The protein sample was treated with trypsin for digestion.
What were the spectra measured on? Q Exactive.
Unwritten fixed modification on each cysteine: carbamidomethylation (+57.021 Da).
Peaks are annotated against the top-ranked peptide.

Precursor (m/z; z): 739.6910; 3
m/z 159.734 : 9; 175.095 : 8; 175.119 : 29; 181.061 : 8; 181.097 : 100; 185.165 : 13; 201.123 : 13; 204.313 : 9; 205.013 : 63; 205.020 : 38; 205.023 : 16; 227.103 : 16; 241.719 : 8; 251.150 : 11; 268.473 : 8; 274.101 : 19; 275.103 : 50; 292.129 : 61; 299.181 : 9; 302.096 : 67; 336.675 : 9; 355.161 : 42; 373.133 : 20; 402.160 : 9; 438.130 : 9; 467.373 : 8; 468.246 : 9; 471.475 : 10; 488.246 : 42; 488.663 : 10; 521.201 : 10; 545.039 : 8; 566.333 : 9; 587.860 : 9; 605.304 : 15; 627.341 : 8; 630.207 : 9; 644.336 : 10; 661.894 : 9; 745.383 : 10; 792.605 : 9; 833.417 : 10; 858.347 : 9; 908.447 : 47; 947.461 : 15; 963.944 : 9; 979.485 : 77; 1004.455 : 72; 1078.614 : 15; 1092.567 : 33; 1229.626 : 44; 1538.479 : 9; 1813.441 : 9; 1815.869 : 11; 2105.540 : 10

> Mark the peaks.
y1 175.119; y4 488.246; y6 644.336; y7 745.383; y8 908.447; y9 979.485; y10 1092.567; y11 1229.626; b2 292.129; b4 521.201; b2-17 275.103; internal PEQ 355.161; internal PEQI 468.246; internal PEQIH 605.304

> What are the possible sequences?
1. YQNDPEQIHIAYTGVPSER (prob. 0.99)

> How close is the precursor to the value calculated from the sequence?
Compared with the calculated m/z (739.6905), the error amounts to +0.6 ppm.

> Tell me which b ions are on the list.
b2 and b4.

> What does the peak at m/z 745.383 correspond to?
Ion y7 is the peak at m/z 745.383: the last 7 residues (TGVPSER), charge 1+.

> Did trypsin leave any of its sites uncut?
There are none.